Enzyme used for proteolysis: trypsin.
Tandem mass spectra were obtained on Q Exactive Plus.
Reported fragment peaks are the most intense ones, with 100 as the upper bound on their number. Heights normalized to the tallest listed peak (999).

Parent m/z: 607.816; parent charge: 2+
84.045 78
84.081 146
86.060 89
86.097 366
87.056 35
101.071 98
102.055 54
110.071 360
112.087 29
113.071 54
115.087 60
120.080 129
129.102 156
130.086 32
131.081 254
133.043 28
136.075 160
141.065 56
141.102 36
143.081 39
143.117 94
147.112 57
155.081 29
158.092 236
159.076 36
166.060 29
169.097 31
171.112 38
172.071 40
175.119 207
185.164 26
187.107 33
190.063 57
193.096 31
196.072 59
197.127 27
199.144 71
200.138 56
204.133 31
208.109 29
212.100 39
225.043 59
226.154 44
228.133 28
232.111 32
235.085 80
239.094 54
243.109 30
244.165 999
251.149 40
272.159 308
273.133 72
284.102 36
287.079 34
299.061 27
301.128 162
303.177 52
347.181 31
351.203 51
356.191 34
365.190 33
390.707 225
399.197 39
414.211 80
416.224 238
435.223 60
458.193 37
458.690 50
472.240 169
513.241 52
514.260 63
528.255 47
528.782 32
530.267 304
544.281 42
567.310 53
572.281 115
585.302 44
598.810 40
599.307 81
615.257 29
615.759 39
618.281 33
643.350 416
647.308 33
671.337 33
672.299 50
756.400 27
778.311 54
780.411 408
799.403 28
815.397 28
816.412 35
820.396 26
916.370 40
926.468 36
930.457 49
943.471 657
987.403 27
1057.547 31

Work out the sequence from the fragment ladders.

From precursor m/z 607.816 and charge 2+, the neutral mass comes to 1213.617 Da.

Starting from water plus a proton (19.018), the y series reads from the C-terminus:
y1 175.119: +156.101 = R
y? 416.224: +241.105 = an open gap
y? 530.267: +114.043 = N
y? 643.350: +113.083 = L/I
y? 780.411: +137.061 = H
y? 943.471: +163.060 = Y
Spacing between the final y ion and MH+: 271.15 = an open gap

b series, N-terminal residue first, counted from a proton (1.007):
b1 159.076: +158.069 = T with the terminal +57.02
b2 272.159: +113.083 = L/I
b3 435.223: +163.064 = Y
b4 572.281: +137.058 = H
b6 799.403: +227.122 = a gap, perhaps A + R, or L/I + N, or Q + V

Putting the steps together: [Carbamidomethyl]-TLYHLN[241.105 Da]R. This is not a full sequence. Read L as L or I.

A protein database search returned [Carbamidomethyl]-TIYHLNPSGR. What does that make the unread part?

241.105: PSG, 241.106 by calculation
Peptide mass: 1213.620 Da (calculated).

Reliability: 85%
Explained peaks:
* 86.097 = imm(L/I)
* 87.056 = imm(N)
* 110.071 = imm(H)
* 112.087 = imm(R-NH3)
* 131.081 = a1
* 136.075 = imm(Y)
* 158.092 = y1-NH3
* 159.076 = b1
* 175.119 = y1
* 200.138 = int(LN-CO)
* 212.100 = int(NP)
* 228.133 = int(LN)
* 244.165 = a2
* 251.149 = int(HL)
* 272.159 = b2
* 273.133 = int(YH-CO)
* 301.128 = int(YH)
* 365.190 = int(HLN)
* 390.707 = y7²⁺
* 399.197 = y4-NH3
* 414.211 = int(IYH)
* 416.224 = y4
* 435.223 = b3
* 472.240 = y8²⁺
* 513.241 = y5-NH3
* 528.255 = int(YHLN)
* 528.782 = y9²⁺
* 530.267 = y5
* 572.281 = b4
* 598.810 = parent-H2O²⁺
* 599.307 = parent-NH3²⁺
* 643.350 = y6
* 780.411 = y7
* 799.403 = b6
* 943.471 = y8